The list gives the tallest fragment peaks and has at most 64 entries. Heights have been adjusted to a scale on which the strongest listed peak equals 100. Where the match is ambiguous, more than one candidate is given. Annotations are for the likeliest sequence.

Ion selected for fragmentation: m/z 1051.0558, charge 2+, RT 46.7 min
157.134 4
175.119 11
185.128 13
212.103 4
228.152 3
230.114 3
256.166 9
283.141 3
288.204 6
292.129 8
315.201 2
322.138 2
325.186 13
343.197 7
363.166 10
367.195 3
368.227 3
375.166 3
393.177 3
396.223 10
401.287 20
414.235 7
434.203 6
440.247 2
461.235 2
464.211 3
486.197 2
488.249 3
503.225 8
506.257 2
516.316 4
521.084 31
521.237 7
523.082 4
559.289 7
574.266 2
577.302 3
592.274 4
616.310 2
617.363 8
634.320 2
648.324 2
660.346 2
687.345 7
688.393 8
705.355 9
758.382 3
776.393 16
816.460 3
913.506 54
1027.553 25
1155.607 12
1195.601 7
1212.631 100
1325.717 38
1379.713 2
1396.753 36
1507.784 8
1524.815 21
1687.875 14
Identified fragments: 175.12 (y1), 288.20 (y2), 401.29 (y3), 516.32 (y4), 617.36 (y5), 688.39 (y6), 816.46 (y7), 913.51 (y8), 1027.55 (y9), 1155.61 (y10), 1212.63 (y11), 1325.72 (y12), 1396.75 (y13), 1524.82 (y14), 1687.88 (y15), 185.13 (b2), 256.17 (b3), 343.20 (b4), 414.24 (b5), 577.30 (b6), 705.36 (b7), 776.39 (b8), 1195.60 (y11-NH3), 1379.71 (y13-NH3), 1507.78 (y14-NH3), 325.19 (b4-H2O), 396.22 (b5-H2O), 559.29 (b6-H2O), 687.35 (b7-H2O), 758.38 (b8-H2O), 157.13 (a2), 315.20 (a4), 212.10 (internal NP), 230.11 (internal ASA), 292.13 (internal YQ), 322.14 (internal SAY), 363.17 (internal AYQ), 393.18 (internal ASAY), 434.20 (internal AYQA)
Candidates, best first:
* ALASAYQAIGQNPQATDLIR - firm
Modifications: none; Molecular formula: C91H149N27O30; Theoretical neutral mass: 2100.0964 Da; Precursor mass error: +0.3 ppm; Explained intensity: 85%; Protein: Soluble lytic murein transglycosylase SdpA (sdpA, A0A0H3C7P1); Measured neutral mass: 2100.097 Da

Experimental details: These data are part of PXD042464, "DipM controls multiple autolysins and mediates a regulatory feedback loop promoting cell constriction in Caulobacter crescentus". Sample organism: Caulobacter vibrioides. Sample details: strain: NA1000 derivative; material: cells; extract: anti-FLAG co-immunoprecipitation after formaldehyde crosslinking. Enzyme used for proteolysis: trypsin. Acquisition: HCD on Q Exactive Plus.